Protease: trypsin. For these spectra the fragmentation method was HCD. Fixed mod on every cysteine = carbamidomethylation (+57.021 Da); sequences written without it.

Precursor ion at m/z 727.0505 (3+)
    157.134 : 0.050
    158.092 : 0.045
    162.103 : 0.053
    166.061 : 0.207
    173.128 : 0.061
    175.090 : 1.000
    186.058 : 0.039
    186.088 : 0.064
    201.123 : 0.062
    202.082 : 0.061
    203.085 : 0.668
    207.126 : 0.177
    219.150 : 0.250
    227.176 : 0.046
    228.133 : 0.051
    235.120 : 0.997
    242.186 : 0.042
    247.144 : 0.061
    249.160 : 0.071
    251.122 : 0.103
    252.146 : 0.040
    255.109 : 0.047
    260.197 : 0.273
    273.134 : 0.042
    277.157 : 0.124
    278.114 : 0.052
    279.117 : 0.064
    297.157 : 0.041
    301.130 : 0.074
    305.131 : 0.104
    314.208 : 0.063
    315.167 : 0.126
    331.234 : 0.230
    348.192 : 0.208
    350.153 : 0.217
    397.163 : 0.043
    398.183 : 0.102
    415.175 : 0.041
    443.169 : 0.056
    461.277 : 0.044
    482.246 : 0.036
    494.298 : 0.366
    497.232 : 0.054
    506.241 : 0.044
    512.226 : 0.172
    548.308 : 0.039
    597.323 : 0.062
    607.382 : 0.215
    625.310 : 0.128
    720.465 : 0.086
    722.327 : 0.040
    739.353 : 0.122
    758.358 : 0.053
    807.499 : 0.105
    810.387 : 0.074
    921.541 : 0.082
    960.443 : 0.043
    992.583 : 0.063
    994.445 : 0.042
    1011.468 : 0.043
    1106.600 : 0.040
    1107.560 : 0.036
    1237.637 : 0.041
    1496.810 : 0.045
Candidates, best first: {"AMFVPHYNLNANSIIYALK": "50%", "AMFVPHYNLNANSILYALK": "50%"}
The I/L forms fit the peaks equally well.
Precursor neutral mass: 2178.130 Da
Interpreted peaks under the best match: 158.092 = internal NA-CO, 173.128 = internal SI-CO, 175.090 = a2+, 186.088 = internal NA, 201.123 = internal SI, 202.082 = internal NS, 203.085 = b2+, 207.126 = internal PH-CO, 219.150 = internal FV-CO, 227.176 = internal II, 228.133 = internal NL, 235.120 = internal PH, 242.186 = y2-H2O+, 247.144 = internal FV, 249.160 = internal IY-CO, 251.122 = internal MF-CO, 260.197 = y2+, 273.134 = internal HY-CO, 277.157 = internal IY, 278.114 = internal YN, 279.117 = internal MF, 297.157 = internal NSI-H2O, 301.130 = internal HY, 314.208 = y3-NH3+, 315.167 = internal NSI, 331.234 = y3+, 348.192 = internal IYA, 350.153 = b3+, 398.183 = internal PHY, 415.175 = internal HYN, 461.277 = y8++, 494.298 = y4+, 512.226 = internal PHYN, 607.382 = y5+, 625.310 = internal PHYNL, 720.465 = y6+, 739.353 = internal PHYNLN, 807.499 = y7+, 921.541 = y8+, 960.443 = b8+, 992.583 = y9+, 1496.810 = y13+